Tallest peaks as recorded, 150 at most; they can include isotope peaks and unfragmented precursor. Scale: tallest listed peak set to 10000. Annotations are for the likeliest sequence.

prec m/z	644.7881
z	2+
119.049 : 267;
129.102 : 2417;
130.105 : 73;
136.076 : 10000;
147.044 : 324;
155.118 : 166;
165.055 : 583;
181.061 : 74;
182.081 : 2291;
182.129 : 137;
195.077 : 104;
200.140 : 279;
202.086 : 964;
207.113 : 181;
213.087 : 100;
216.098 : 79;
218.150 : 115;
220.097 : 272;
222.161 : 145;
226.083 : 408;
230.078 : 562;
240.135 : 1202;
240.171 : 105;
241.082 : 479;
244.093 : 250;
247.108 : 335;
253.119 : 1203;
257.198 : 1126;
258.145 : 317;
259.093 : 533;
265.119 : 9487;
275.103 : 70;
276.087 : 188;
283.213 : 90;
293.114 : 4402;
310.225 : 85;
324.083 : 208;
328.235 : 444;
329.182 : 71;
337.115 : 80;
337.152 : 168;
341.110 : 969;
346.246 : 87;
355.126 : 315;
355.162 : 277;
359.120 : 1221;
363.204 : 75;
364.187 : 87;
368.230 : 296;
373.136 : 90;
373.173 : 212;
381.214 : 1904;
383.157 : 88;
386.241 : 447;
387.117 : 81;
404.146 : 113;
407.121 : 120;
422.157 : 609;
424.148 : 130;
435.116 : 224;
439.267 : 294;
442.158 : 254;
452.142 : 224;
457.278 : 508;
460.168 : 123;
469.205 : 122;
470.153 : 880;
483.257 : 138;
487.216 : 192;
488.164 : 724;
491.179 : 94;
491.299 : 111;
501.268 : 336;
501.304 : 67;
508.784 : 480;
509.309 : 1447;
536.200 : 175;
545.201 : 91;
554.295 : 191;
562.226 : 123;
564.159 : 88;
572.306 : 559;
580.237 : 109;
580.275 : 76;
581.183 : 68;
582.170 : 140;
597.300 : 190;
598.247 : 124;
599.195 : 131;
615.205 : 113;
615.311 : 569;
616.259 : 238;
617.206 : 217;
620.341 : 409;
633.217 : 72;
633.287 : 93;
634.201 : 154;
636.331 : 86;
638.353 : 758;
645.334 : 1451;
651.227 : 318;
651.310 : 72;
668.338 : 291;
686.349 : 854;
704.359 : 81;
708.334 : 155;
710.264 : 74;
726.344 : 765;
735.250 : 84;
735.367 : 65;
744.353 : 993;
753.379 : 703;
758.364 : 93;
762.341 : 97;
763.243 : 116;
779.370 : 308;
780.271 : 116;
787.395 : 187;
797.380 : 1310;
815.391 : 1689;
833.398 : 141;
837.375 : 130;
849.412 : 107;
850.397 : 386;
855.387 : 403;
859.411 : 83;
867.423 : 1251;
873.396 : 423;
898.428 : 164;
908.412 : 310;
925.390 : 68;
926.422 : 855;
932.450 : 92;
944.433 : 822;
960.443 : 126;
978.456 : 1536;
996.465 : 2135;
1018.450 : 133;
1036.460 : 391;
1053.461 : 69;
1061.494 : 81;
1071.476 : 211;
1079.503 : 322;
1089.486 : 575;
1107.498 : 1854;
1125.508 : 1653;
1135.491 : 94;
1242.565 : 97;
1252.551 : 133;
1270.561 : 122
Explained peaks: y1 at 182.081, y2 at 253.119, y3 at 381.214, y4 at 509.309, y5 at 638.353, y6 at 753.379, y7 at 867.423, y8 at 996.465, y9 at 1125.508, b2 at 293.114, b3 at 422.157, b4 at 536.200, b5 at 651.227, b6 at 780.271, b8 at 1036.460, b9 at 1107.498, y3-H2O at 363.204, y3-NH3 at 364.187, y4-H2O at 491.299, y5-H2O at 620.341, y6-H2O at 735.367, y7-H2O at 849.412, y7-NH3 at 850.397, y8-H2O at 978.456, b2-H2O at 275.103, b3-H2O at 404.146, b5-H2O at 633.217, b5-NH3 at 634.201, b6-NH3 at 763.243, b8-H2O at 1018.450, b9-H2O at 1089.486, a2 at 265.119, a9 at 1079.503, int(KA) at 200.140, int(EN-CO) at 216.098, int(EN-H2O) at 226.083, int(ND) at 230.078, int(EK-H2O) at 240.135, int(EE-H2O) at 241.082, int(EN) at 244.093, int(KK) at 257.198, int(EK) at 258.145, int(EE) at 259.093, int(KKA) at 328.235, int(END-H2O) at 341.110, int(EEN-H2O) at 355.126, int(DEK-H2O) at 355.162, int(END) at 359.120, int(EKK-H2O) at 368.230, int(EEN) at 373.136, int(DEK) at 373.173, int(EKK) at 386.241, int(EKKA) at 457.278, int(NDEK) at 487.216, int(EEND) at 488.164, int(DEKK) at 501.268, immonium Y at 136.076
Proposed peptide: YEENDEKKAY - confident, 99%
Mods: none; Intensity explained: 68%; Bond coverage: 9 of 9; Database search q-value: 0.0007; From protein: Large ribosomal subunit protein bL28m (mrpl-28, O76606); Protein's organism: Caenorhabditis elegans; Observed mass: 1287.562 Da; Residues the ladder does not order: none

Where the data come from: Sample organism: Caenorhabditis elegans. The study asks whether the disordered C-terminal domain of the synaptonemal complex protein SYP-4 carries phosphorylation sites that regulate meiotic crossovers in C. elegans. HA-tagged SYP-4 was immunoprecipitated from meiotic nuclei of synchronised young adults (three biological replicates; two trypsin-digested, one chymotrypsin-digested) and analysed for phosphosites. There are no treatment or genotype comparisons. Experimental condition: strain: syp-4::ha(ie29); gfp::cosa-1(meIs8); genotype: HA-tagged SYP-4, GFP-tagged COSA-1; material: meiotic nuclei from germline; time: young adult (48 hours after L1); medium: peptone-enriched nematode growth medium with E. coli OP50; treatment: bait: anti-HA antibody (SYP-4::HA); extract: anti-HA immunoprecipitation, in-gel digestion. Proteins were digested with chymotrypsin.